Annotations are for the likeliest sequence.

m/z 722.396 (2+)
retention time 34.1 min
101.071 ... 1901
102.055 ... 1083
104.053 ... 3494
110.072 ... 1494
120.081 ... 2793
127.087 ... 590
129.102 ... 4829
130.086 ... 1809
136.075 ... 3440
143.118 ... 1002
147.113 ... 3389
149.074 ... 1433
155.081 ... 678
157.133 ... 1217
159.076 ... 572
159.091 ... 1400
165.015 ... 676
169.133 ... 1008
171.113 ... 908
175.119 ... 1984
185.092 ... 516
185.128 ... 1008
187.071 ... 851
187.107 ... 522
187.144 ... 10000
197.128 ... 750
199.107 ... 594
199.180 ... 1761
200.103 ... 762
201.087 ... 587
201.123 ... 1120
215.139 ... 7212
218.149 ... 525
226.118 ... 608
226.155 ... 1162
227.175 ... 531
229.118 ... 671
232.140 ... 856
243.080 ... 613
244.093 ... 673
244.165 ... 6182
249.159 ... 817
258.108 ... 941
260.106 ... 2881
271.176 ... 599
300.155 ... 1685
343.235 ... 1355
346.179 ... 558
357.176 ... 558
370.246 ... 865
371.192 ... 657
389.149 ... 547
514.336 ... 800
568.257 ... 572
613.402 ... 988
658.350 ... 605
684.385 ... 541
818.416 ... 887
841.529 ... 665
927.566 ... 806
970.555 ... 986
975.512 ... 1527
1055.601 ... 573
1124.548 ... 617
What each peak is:
  147.113 y_1
  244.165 y_2
  343.235 y_3
  514.336 y_4
  613.402 y_5
  970.555 y_8
  215.139 b_2
  346.179 b_3
  129.102 y_1-18
  130.086 y_1-17
  226.155 y_2-18
  197.128 b_2-18
  187.144 a_2
  201.123 int(EV-28)
  229.118 int(EV)
  258.108 int(QE)
  260.106 int(MQ)
  271.176 int(VK(+43.01))
  370.246 int(VVK(+43.01))
  389.149 int(MQE)
  101.071 imm(Q)
  102.055 imm(E)
  104.053 imm(M)
Top candidate: TLMQEEVVK(+43.01)VPK (90%)
Modified residues: carbamylation on K9
Monoisotopic mass: 1442.7803 Da
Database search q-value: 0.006
Observed mass: 1442.777 Da

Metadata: Sampled organism(s): Prorocentrum donghaiense. Trypsin digestion, Strata-X C18 desalting, high-pH reversed-phase fractionation into 10 fractions, each analysed twice by nano-LC-MS/MS on a Q Exactive HF, data-dependent top-30 acquisition, label-free. Conditions of this sample: material: cells (field phytoplankton); setting: coastal sea, dinoflagellate bloom area; extract: tryptic peptides, high-pH reversed-phase fraction. Digested with trypsin. The instrument was Q Exactive HF, and the fragmentation method was HCD.